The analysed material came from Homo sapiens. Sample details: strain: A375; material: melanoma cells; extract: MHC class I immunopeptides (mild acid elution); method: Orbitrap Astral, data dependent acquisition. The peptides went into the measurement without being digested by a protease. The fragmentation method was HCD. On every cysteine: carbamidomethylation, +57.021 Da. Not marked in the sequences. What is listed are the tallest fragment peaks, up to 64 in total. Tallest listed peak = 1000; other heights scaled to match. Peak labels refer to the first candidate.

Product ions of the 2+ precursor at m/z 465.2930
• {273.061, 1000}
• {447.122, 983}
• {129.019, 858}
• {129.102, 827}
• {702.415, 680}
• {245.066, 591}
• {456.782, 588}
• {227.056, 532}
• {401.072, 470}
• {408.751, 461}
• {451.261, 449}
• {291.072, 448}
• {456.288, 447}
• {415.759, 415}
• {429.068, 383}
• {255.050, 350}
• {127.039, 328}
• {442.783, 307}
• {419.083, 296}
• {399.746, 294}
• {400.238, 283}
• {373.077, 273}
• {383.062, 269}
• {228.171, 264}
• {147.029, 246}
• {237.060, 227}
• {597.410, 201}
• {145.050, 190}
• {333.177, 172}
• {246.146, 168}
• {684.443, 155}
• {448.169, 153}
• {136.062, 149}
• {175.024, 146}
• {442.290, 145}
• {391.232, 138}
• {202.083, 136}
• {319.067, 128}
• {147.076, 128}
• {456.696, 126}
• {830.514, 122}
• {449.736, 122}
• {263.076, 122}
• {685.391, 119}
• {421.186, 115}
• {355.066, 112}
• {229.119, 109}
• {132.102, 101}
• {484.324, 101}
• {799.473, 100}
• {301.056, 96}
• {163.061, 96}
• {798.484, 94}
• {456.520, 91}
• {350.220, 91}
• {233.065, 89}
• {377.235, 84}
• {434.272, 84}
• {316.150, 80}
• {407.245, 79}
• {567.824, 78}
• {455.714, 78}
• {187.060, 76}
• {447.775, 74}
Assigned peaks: 132.102: y1 | 228.171: b2 | 229.119: y2-NH3 | 246.146: y2 | 316.150: y3-NH3 | 333.177: y3 | 391.232: b7-NH3^2 | 399.746: b7^2 | 407.245: y7-NH3^2 | 415.759: y7^2 | 456.288: precursor-H2O^2 | 456.782: precursor-NH3^2 | 484.324: b4 | 597.410: b5 | 684.443: b6 | 685.391: y6-NH3 | 702.415: y6 | 798.484: b7 | 830.514: y7
Candidate sequences:
- VKKQISNL	secure
Mods: none
Chemical formula: C41H76N12O12
Theoretical neutral mass: 928.5706 Da
Explained intensity: 26%
Cleavages seen: 6 of 7
From protein: Keratin, type II cytoskeletal 1 (KRT1, P04264)
Protein positions: 415-422
Species: Homo sapiens
Measured neutral mass: 928.571 Da
Residues whose order the peaks leave open: K3-Q4